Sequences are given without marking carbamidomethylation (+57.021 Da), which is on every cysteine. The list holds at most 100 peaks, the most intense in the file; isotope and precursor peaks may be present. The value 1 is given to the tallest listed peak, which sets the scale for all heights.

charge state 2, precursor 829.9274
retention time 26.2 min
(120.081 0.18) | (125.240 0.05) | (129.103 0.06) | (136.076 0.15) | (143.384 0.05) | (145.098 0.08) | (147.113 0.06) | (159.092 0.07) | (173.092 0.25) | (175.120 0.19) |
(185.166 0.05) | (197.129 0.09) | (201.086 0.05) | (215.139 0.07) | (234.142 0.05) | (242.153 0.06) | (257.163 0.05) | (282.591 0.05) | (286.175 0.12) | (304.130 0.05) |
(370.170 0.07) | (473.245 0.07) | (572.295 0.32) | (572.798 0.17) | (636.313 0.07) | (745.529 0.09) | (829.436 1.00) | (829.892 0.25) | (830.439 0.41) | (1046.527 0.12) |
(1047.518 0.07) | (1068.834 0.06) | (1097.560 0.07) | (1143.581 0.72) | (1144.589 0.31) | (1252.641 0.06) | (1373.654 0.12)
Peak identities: y1 at 175.120 | y4 at 473.245 | y5 at 636.313 | y9 at 1046.527 | y10 at 1143.581 | y10^2 at 572.295 | y12 at 1373.654 | b2 at 173.092 | b3 at 286.175 | a2 at 145.098 | internal LT-H2O at 197.129 | internal LT at 215.139 | immonium Y at 136.076 | y10^2 13C at 572.798 | y10 13C at 1144.589
Rank 1: TALTEPPT(fo)LAYSPNR [highly likely]
Calculated mass: 1657.8312 Da; Precursor mass error: +5.5 ppm; Share of listed intensity explained: 49%; Bond coverage: 7 of 14; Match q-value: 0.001; Precursor neutral mass: 1657.840 Da; Stretches of unproven order: T1-A2, T4-E5, P7-A10, S12-N14

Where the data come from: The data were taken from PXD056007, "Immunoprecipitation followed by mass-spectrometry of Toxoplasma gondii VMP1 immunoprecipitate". The sample analysed here came from Toxoplasma gondii RH. Experimental condition: strain: RH TIR1; material: tachyzoites grown in human foreskin fibroblasts; genotype: VMP1 auxin-inducible degron, HA-tagged; treatment: no auxin (IAA); time: 48 h post-infection; extract: anti-HA immunoprecipitate. Protease: trypsin. Acquisition details: instrument Q Exactive HF, fragmentation HCD.